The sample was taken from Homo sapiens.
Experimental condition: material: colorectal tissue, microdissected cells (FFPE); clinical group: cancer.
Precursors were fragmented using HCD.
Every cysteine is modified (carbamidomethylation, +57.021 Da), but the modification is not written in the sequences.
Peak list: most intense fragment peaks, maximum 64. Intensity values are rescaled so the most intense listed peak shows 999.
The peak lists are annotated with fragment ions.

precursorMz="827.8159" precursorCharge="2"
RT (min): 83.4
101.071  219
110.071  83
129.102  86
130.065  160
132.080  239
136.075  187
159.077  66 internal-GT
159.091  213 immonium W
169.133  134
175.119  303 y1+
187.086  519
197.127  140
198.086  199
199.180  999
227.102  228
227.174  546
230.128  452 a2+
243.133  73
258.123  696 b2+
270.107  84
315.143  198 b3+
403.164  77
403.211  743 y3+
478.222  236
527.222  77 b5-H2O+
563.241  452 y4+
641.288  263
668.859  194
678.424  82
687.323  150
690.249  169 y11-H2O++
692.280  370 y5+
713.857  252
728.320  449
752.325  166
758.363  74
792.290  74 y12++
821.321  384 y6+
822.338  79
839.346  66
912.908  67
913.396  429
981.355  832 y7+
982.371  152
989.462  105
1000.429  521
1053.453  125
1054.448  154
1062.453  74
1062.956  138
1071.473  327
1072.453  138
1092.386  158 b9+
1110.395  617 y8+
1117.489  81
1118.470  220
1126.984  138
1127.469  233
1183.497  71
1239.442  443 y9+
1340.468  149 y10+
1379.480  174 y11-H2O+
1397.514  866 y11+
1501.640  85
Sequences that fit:
- AWGTEECEECPMR	very high, 99%
Modifications: only the fixed ones; Elemental formula: C66H99N19O25S3; Monoisotopic mass: 1653.6222 Da; Mass error: -3.0 ppm; Intensity explained: 45%; From protein: Fibrillin-1 (FBN1, P35555); Location: 987-999; Taxon: Homo sapiens; Neutral mass: 1653.617 Da; Order taken from the database: P11-M12